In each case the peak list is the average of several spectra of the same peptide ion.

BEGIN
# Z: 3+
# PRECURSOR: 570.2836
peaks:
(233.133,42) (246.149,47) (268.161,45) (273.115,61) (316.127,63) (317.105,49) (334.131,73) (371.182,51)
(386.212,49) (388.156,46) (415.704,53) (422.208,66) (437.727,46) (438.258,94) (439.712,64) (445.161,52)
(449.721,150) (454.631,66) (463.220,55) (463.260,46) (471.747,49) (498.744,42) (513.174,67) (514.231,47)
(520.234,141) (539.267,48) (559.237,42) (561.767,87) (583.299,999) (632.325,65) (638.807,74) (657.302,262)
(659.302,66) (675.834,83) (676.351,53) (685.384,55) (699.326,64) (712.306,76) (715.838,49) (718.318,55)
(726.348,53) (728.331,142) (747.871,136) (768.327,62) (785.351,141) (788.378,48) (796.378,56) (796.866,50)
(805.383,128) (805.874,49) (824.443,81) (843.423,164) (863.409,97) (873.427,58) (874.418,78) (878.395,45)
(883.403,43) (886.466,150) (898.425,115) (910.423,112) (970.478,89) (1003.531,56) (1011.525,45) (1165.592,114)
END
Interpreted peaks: 463.220: y5 | 520.234: y6 +G | 657.302: y7 +H | 728.331: y8 +A | 785.351: y9 +G | 898.425: y10 +L | 449.721: y10(2+) | 1011.525: y11 +L | 1165.592: y13 +PG | 583.299: y13(2+) | 675.834: y15(2+) +GQ | 747.871: y17(2+) +GS | 805.383: y18(2+) +D | 768.327: y9-NH3 | 638.807: y14-NH3(2+) | 796.378: y18-H2O(2+) | 796.866: y18-NH3(2+) | 268.161: int PGL | 273.115: int SGQ | 317.105: int DGSG | 438.258: int PGLLG | 805.874: y18(2+) iso1
Matches:
1. VDGSGQPGLLGAHGSGSGR - 0.99
Mods: none; Molecular formula: C69H113N25O26; Share of listed intensity explained: 53%; Bonds covered: 11 of 18

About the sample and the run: This one is from Zea mays. Peptides were fragmented with CID.